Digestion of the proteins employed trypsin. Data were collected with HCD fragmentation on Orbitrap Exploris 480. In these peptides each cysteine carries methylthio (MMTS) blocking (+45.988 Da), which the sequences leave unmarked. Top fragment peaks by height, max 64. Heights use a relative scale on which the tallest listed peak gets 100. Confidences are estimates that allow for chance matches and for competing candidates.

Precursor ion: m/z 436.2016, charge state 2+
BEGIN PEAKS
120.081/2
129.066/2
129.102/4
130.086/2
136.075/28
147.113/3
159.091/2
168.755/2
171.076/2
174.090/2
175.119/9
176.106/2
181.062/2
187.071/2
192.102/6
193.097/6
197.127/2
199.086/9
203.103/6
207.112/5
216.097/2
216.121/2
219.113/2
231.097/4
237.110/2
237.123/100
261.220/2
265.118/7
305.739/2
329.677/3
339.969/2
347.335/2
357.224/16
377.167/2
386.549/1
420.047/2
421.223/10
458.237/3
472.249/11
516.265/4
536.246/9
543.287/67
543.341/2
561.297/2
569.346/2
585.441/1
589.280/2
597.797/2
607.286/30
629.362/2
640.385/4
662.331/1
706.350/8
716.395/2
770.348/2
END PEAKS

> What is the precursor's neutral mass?
Applying (m/z − 1.00728) × 2 yields 870.389 Da.

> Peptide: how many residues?
The peptide is 7 residues long.

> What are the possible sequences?
TYADVM[+15.9949]R (98%)

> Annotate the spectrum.
| m/z | ion |
|---|---|
| 175.119 | y1+ |
| 421.223 | y3+ |
| 536.246 | y4+ |
| 607.286 | y5+ |
| 770.348 | y6+ |
| 265.118 | b2+ |
| 357.224 | y3-CH4SO+ |
| 472.249 | y4-CH4SO+ |
| 543.287 | y5-CH4SO+ |
| 589.280 | y5-H2O+ |
| 706.350 | y6-CH4SO+ |
| 377.167 | y6-NH3++ |
| 237.123 | a2+ |
| 187.071 | int AD |
| 136.075 | immonium Y |

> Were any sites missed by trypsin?
None present.

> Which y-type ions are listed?
y1, y3, y4, y5 and y6.

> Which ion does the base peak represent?
Peak at m/z 237.123, assigned a2+: the first 2 residues (TY), charge 1+, minus CO.

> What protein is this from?
Obg-like ATPase 1 (AXG93_4905s1210, A0A176VJC2), residues 137 to 143 (other genes whose proteins hold it: 1).